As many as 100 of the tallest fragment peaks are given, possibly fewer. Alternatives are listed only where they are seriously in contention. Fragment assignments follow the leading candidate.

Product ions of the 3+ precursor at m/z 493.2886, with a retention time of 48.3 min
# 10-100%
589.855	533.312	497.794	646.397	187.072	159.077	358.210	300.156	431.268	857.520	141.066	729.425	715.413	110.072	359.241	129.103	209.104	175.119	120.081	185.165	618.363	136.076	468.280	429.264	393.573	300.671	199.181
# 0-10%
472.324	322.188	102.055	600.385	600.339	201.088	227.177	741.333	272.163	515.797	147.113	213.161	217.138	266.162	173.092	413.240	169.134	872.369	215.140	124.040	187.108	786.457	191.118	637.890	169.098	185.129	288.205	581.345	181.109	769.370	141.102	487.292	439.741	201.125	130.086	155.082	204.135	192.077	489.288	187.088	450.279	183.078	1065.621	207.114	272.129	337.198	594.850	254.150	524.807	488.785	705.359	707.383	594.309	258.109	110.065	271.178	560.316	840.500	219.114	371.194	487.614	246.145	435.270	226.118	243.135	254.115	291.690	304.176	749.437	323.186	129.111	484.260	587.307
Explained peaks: 175.119 y1, 288.205 y2, 359.241 y3, 472.324 y4, 600.385 y5, 729.425 y6, 857.520 y7, 429.264 y7(2+), 497.794 y8(2+), 1065.621 y9, 533.312 y9(2+), 589.855 y10(2+), 393.573 y10(3+), 646.397 y11(2+), 431.268 y11(3+), 187.072 b2, 300.156 b3, 413.240 b4, 749.437 b7, 439.741 b8(2+), 560.316 b10(2+), 271.178 y2-NH3, 840.500 y7-NH3, 488.785 y8-H2O(2+), 581.345 y10-NH3(2+), 637.890 y11-NH3(2+), 159.077 a2, 272.163 a3, 487.614 prec-NH3(3+), 181.109 internal-AH-CO, 185.129 internal-LA, 199.181 internal-IL-CO, 209.104 internal-AH, 215.140 internal-EI-CO, 227.177 internal-IL, 243.135 internal-EI, 258.109 internal-EQ, 266.162 internal-HK, 322.188 internal-LAH, 337.198 internal-AHK, 371.194 internal-EQL, 435.270 internal-ILAH, 102.055 Imm-E, 110.072 Imm-H
Ranking: {"GEILAHKEQLALR": "99%"}
Formula: C65H112N20O19
Matched intensity: 68%
From protein: Uncharacterized protein (WBGene00098367, A0A2A6C6W1)
Location: 1637-1649
Order not shown by the fragments: G1-E2

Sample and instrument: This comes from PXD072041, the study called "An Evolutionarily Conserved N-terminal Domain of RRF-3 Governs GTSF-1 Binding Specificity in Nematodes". The study's record names Caenorhabditis briggsae and Pristionchus pacificus. The study tests whether the nematode GTSF-1 binds the RNA-dependent RNA polymerase RRF-3, rather than PIWI, across nematode species, and maps the binding domain. Immunoprecipitation with mass spectrometry of GTSF-1 from gravid adult lysates of C. briggsae and P. pacificus was compared with rabbit IgG control pull-downs or gtsf-1 deletion animals, with 4 biological replicates. Sample conditions: material: whole animals (gravid adults); genotype: wild type; treatment: IgG control (rabbit IgG); time: adult; extract: immunoprecipitation. Digestion was done with trypsin. Precursors were fragmented using HCD; instrument: Q Exactive Plus.